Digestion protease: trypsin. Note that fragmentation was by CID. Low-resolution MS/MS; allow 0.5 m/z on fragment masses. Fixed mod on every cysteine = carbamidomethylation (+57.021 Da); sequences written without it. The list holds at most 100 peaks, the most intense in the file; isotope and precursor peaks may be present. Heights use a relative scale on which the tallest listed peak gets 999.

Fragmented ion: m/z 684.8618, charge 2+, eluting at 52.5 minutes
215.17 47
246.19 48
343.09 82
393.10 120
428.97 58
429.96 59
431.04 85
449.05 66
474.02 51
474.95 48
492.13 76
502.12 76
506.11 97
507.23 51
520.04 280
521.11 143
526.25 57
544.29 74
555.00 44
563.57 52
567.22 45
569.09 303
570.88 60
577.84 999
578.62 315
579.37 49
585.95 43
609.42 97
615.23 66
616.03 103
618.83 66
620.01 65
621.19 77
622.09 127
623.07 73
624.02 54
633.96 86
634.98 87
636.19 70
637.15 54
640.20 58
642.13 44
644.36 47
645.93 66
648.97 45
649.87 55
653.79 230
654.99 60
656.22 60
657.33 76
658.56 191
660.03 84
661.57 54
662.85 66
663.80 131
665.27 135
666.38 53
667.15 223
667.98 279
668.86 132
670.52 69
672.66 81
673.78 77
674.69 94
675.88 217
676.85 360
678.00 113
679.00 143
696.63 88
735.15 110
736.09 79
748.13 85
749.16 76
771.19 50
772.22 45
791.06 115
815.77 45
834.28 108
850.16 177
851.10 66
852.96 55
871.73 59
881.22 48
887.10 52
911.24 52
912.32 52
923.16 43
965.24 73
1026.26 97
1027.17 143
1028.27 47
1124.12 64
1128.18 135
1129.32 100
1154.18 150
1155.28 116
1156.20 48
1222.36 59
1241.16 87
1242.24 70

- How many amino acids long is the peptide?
  Residues: 11.

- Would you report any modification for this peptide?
  No.

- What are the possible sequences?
  TIQDYNQLFVK (0.99)

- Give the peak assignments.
  246.19 -> y2 +VK | 393.10 -> y3 +F | 506.11 -> y4 +L | 748.13 -> y6 +NQ | 911.24 -> y7 +Y | 1026.26 -> y8 +D | 577.84 -> y9(2+) +Q | 215.17 -> b2 +TI | 343.09 -> b3 +Q | 621.19 -> b5 +DY | 735.15 -> b6 +N | 1222.36 -> b10 | 675.88 -> p-18(2+)

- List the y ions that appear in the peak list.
  y2, y3, y4, y6, y7, y8 and y9.

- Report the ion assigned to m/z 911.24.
  The ion y7 gives the peak at m/z 911.24; it corresponds to the last 7 residues (YNQLFVK), charge 1+.

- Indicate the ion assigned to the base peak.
  m/z 577.84 is assigned as y9(2+), that is, the last 9 residues (QDYNQLFVK), charge 2+.